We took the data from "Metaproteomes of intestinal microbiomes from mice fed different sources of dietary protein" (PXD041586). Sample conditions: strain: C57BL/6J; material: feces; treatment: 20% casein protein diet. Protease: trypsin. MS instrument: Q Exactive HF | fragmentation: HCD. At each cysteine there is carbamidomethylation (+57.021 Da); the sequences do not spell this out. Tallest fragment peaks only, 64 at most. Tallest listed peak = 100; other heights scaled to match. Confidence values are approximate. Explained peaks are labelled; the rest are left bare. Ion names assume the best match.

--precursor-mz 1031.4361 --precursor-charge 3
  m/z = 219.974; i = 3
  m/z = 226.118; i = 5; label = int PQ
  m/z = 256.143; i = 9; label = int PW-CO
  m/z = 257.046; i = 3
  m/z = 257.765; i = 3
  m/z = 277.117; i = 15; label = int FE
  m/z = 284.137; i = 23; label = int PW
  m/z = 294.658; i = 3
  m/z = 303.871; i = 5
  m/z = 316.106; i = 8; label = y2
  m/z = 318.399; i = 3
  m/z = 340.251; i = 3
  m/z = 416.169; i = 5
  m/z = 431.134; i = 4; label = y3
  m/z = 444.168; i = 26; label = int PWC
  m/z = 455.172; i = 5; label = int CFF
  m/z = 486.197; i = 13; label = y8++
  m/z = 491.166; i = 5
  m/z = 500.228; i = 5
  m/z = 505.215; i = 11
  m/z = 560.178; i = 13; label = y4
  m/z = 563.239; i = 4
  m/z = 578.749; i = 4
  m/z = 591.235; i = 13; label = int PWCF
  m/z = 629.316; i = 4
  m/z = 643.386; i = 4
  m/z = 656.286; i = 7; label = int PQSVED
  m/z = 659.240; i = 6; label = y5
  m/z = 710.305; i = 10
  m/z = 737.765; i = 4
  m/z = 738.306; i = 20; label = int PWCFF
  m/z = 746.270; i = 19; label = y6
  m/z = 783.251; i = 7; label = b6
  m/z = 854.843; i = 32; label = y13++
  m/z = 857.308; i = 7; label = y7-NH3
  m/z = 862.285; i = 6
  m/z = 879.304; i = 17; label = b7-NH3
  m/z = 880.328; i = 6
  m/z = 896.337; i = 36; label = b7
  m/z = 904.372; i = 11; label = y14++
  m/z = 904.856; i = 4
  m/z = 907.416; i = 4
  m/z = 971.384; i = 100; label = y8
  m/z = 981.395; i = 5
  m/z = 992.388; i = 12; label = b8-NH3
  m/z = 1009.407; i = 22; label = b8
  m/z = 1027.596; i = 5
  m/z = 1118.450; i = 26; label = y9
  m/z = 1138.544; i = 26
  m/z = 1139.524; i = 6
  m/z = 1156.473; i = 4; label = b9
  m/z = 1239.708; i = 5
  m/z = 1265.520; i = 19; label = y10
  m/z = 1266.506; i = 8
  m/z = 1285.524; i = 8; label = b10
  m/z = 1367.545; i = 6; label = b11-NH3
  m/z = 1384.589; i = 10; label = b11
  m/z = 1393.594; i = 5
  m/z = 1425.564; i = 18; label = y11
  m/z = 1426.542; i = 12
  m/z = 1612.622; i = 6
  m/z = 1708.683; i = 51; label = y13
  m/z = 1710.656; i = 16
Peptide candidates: {"NCCFSNLIFEVPWCFFPQSVEDCH": "almost certain, 99%"}
PTMs: only the fixed ones
Formula: C138H190N34O40S4
Calculated mass: 3091.2761 Da
Intensity explained: 75%
Cleavages seen: 15 of 23
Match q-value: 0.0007
Termini: one end was not made by the enzyme
Order not shown by the fragments: N1-N6, P12-W13, P17-Q18, C23-H24